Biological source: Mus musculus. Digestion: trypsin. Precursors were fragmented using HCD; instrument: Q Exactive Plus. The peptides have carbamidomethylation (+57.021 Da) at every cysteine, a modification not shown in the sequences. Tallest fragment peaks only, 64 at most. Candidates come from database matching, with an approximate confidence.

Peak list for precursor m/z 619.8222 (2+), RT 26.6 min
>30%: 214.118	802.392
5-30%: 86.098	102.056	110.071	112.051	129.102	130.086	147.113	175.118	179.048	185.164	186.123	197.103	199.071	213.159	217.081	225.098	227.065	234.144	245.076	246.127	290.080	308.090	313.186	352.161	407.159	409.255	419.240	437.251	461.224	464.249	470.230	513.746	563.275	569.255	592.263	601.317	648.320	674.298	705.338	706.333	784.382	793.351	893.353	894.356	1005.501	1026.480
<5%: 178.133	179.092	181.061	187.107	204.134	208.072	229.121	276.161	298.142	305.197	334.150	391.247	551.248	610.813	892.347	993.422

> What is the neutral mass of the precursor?
(m/z − 1.00728) × 2 = 1237.630 Da.

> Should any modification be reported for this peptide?
None to report.

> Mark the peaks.
y1 +K: 147.113
y2 +S: 234.144
y6: 648.320
y7 +G: 705.338
y8 +P: 802.392
y9²⁺ +H: 470.230
y10 +S: 1026.480
y10²⁺: 513.746
y11²⁺ +V: 563.275
b2 +IV: 213.159
b4 +SH: 437.251
b10: 1005.501
y1-H2O: 129.102
y1-NH3: 130.086
y8-H2O: 784.382
y9-H2O²⁺: 461.224
b4-H2O: 419.240
a2: 185.164
a4: 409.255
precursor-H2O²⁺: 610.813
int(VS): 187.107
int(SH-CO): 197.103
int(SE-H2O): 199.071
int(SE): 217.081
int(SH): 225.098
int(PGPTSE): 569.255
immonium L/I: 86.098
immonium E: 102.056
immonium H: 110.071

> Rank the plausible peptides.
IVSHPGPTSESK, almost certain, 99%

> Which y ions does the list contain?
y1, y2, y6, y7, y8, y9, y10 and y11.

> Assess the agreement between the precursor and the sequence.
-0.3 ppm, based on a calculated m/z of 619.8224.

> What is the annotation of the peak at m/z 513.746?
The m/z 513.746 peak is y10²⁺, meaning the last 10 residues (SHPGPTSESK), charge 2+.

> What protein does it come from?
Protein piccolo (Pclo, Q9QYX7), residues 773 to 784.